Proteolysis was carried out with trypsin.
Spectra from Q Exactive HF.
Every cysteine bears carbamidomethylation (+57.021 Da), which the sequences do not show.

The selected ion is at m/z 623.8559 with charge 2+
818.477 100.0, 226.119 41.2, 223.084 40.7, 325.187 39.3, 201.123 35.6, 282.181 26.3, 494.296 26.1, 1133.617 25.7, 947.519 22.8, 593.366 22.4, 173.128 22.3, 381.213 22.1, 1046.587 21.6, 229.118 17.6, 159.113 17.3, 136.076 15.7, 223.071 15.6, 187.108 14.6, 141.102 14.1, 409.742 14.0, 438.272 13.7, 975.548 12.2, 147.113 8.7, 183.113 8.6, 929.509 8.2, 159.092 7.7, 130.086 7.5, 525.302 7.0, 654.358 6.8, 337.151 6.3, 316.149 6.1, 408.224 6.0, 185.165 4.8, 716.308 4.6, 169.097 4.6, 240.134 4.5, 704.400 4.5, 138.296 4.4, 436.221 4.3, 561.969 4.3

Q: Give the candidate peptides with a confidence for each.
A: ISVEPQVLSFK [99%]

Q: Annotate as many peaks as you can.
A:
y1-NH3	130.086
y1	147.113
int. SV-CO	159.113
int. SV-H2O	169.097
a2	173.128
b2-H2O	183.113
int. SV	187.108
b2	201.123
int. PQ	226.119
int. VE	229.118
b3-H2O	282.181
int. SVE	316.149
int. PQV	325.187
y3	381.213
y7(2+)	409.742
int. PQVL	438.272
y4	494.296
int. PQVLS	525.302
y5	593.366
y6-NH3	704.400
y7	818.477
y8-H2O	929.509
y8	947.519
y9	1046.587
y10	1133.617

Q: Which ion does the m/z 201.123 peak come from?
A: The identity of the m/z 201.123 peak is b2: the first 2 residues (IS), charge 1+.

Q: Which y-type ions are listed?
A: y1, y3, y4, y5, y7, y8, y9 and y10.

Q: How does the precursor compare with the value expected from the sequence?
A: The error is +0.3 ppm, given a calculated m/z of 623.8557.